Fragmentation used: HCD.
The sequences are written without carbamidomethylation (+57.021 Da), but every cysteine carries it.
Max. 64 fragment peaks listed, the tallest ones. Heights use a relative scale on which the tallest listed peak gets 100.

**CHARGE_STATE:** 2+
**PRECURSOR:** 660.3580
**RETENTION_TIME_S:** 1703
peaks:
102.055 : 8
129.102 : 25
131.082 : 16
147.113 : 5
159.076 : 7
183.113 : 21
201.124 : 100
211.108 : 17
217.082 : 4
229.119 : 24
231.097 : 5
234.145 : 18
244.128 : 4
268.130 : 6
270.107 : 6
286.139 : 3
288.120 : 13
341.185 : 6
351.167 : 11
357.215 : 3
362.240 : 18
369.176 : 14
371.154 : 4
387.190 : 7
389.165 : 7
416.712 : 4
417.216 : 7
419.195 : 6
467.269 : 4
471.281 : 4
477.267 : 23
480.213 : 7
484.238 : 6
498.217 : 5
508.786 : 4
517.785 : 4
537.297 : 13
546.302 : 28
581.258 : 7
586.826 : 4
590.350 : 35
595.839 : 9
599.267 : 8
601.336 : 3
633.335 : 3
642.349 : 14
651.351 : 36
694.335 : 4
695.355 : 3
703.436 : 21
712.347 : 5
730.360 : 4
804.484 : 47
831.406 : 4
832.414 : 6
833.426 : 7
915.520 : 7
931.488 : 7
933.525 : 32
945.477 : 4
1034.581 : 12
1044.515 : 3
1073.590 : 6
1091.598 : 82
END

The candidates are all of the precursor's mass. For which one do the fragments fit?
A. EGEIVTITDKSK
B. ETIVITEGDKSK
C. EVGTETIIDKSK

Option C, EVGTETIIDKSK. Number of matched b and y ions: 5 for A, 6 for B and 18 for C.

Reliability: 99%
Ion assignments:
- 102.06: a1
- 129.10: y1-18
- 131.08: internal GT-28
- 147.11: y1
- 159.08: internal GT
- 201.12: a2
- 211.11: b2-18
- 229.12: b2
- 231.10: internal TE
- 234.15: y2
- 244.13: internal DK
- 268.13: b3-18
- 270.11: internal GTE-18
- 286.14: b3
- 288.12: internal GTE
- 357.22: internal IDK
- 362.24: y3
- 369.18: b4-18
- 387.19: b4
- 389.17: internal GTET
- 467.27: y8^2+
- 477.27: y4
- 498.22: b5-18
- 508.79: y9-18^2+
- 517.79: y9^2+
- 537.30: y10-18^2+
- 546.30: y10^2+
- 586.83: y11-18^2+
- 590.35: y5
- 595.84: y11^2+
- 599.27: b6-18
- 651.35: parent-18^2+
- 703.44: y6
- 712.35: b7-18
- 730.36: b7
- 804.48: y7
- 915.52: y8-18
- 933.53: y8
- 1034.58: y9
- 1073.59: y10-18
- 1091.60: y10